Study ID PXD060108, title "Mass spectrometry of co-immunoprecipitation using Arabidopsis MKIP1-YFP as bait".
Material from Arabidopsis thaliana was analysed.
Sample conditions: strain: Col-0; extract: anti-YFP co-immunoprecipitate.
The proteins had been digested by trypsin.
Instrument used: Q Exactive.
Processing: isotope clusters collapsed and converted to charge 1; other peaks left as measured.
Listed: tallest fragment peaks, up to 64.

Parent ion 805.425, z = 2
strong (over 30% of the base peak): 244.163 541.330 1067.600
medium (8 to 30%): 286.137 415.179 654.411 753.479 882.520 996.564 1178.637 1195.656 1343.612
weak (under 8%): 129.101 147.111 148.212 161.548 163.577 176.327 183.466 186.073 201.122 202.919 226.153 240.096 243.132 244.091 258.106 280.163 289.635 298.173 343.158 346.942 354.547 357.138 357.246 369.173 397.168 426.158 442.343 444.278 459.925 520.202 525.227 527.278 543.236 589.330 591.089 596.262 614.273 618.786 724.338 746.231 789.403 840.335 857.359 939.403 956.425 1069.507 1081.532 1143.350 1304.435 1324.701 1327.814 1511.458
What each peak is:
y(1) +K	147.11
y(2) +P	244.16
y(3) +I	357.25
y(4) +S	444.28
y(5) +P	541.33
y(6) +L	654.41
y(7) +V	753.48
y(8) +E	882.52
y(9) +N	996.56
y(10) +A	1067.60
y(11) +Q	1195.66
y(12) +E	1324.70
b(3) +GDL	286.14
b(4) +E	415.18
b(5) +Q	543.24
b(6) +A	614.27
b(8) +NE	857.36
b(9) +V	956.43
b(10) +L	1069.51
y(1)-H2O	129.10
y(2)-H2O	226.15
y(11)-NH3	1178.64
y(11)-H2O++	589.33
b(4)-H2O	397.17
b(5)-H2O	525.23
b(6)-H2O	596.26
b(8)-NH3	840.34
b(9)-NH3	939.40
internal SI	201.12
internal EQ-H2O	240.10
internal LE	243.13
internal NE	244.09
internal EQ	258.11
internal LPS-H2O	280.16
internal LPS	298.17
internal NEV	343.16
Possible identities: {"GDLEQANEVLPSIPK": 0.99}
Formula: C70H116N18O25
Calculated monoisotopic mass: 1608.8359 Da
Bonds covered: 12 of 14
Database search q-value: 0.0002
Precursor neutral mass: 1608.835 Da